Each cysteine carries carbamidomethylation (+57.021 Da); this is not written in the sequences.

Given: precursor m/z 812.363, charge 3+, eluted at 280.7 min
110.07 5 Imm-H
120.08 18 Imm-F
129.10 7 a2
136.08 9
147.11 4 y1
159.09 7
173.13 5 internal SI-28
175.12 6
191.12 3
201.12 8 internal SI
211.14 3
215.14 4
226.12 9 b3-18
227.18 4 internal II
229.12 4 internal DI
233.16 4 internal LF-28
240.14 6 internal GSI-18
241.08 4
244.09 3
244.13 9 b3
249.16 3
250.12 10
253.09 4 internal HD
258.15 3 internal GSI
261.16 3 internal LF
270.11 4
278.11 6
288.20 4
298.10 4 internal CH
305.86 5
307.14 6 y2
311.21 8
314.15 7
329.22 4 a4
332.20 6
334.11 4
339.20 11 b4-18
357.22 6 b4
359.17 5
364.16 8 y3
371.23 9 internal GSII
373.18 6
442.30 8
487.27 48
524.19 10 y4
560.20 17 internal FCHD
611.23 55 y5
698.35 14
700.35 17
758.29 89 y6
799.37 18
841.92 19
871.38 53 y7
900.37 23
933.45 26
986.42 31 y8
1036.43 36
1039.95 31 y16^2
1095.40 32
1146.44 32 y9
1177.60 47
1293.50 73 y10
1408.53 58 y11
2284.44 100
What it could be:
- VGSIILFCHDFCDIFSCGCK (confidence 99%)
PTMs: only the fixed ones | Elemental formula: C106H159N27O31S4 | Backbone bonds with an ion: 13 of 19 | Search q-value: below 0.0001 | Source protein: Longevity-assurance (LAG1) domain-containing protein (BN1205_032050, B9PSW9)

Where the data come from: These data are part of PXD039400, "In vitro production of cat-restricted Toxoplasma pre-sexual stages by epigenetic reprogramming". The study covers Homo sapiens and Toxoplasma gondii RH. Recorded for this sample: strain: RH AP2XII-1 mAID / AP2XI-2 mAID; material: infected human foreskin fibroblast cells; genotype: AP2XII-1 and AP2XI-2 conditional double knockdown (auxin-inducible degron); treatment: indole-3-acetic acid (AP2 depletion); time: 48 h; medium: DMEM with 10% fetal bovine serum. Enzyme used for proteolysis: trypsin. Recorded on Q Exactive HF.